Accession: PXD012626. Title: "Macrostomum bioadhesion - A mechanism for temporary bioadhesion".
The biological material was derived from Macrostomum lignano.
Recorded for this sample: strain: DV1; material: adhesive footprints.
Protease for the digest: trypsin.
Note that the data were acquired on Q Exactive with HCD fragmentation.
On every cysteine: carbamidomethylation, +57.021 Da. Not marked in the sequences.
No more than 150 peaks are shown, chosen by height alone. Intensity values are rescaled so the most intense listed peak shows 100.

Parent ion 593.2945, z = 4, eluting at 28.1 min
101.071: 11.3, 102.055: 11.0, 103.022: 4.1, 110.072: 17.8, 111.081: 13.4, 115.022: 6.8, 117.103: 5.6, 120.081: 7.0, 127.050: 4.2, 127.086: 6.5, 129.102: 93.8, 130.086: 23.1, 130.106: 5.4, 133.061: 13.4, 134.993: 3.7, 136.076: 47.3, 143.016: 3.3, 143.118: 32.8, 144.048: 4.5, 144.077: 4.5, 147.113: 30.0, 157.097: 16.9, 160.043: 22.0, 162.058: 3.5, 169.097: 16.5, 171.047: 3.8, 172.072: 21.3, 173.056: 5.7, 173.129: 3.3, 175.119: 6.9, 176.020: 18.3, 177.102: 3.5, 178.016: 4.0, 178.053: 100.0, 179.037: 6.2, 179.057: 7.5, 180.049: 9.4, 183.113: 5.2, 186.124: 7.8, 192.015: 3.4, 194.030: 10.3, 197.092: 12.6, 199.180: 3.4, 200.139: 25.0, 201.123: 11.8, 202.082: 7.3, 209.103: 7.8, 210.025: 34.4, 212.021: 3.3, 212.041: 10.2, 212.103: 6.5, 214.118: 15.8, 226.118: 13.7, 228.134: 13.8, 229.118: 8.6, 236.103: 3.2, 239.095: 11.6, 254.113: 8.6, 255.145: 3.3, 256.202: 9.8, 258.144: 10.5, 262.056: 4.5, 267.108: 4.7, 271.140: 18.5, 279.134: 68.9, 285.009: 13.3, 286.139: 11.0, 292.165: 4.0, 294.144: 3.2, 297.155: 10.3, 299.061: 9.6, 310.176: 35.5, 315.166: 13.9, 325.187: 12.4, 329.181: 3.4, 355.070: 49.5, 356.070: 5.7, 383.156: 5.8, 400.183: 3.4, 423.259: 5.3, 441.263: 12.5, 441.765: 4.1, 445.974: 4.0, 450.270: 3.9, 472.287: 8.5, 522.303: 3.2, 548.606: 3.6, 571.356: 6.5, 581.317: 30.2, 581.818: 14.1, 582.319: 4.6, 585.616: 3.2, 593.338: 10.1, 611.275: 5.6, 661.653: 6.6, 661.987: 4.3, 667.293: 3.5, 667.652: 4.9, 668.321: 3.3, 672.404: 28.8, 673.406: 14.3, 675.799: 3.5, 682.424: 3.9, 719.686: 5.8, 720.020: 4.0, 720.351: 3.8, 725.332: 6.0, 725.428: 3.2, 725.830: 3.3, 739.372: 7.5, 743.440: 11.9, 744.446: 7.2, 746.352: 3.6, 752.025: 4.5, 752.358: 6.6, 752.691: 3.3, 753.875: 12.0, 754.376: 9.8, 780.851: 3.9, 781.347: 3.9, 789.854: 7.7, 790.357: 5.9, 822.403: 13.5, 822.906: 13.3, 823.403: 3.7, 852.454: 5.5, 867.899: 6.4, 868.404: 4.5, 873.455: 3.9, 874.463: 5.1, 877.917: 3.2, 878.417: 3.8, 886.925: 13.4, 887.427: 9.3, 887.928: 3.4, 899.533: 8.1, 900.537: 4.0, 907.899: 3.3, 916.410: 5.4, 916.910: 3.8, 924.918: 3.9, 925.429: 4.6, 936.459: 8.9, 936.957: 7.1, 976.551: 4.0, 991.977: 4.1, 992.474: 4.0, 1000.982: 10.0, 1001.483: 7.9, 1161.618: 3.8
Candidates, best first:
* VNGVEVEHSEEPREEVQIYK, 0.99
Modified residues: none | Bond coverage: 11 of 19 | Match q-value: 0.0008 | Precursor neutral mass: 2369.149 Da
Fragment ions: 147.11 y1, 310.18 y2, 423.26 y3, 1161.62 y9, 581.32 y9++, 753.88 y12++, 822.40 y13++, 548.61 y13+++, 886.93 y14++, 936.46 y15++, 1000.98 y16++, 667.65 y16+++, 719.69 y18+++, 214.12 b2, 271.14 b3, 129.10 y1-H2O, 130.09 y1-NH3, 292.17 y2-H2O, 877.92 y14-H2O++, 878.42 y14-NH3++, 991.98 y16-H2O++, 197.09 b2-NH3, 254.11 b3-NH3, 186.12 a2, 286.14 int(GVE), 400.18 int(NGVE), 739.37 int(PREEVQ), 101.07 imm Q, 102.06 imm E, 110.07 imm H, 136.08 imm Y, 130.11 y1-H2O isotope, 581.82 y9++ isotope, 582.32 y9++ 2nd isotope, 720.02 y18+++ isotope, 720.35 y18+++ 2nd isotope, 754.38 y12++ isotope, 822.91 y13++ isotope, 823.40 y13++ 2nd isotope, 887.43 y14++ isotope, 887.93 y14++ 2nd isotope, 936.96 y15++ isotope, 992.47 y16-H2O++ isotope, 1001.48 y16++ isotope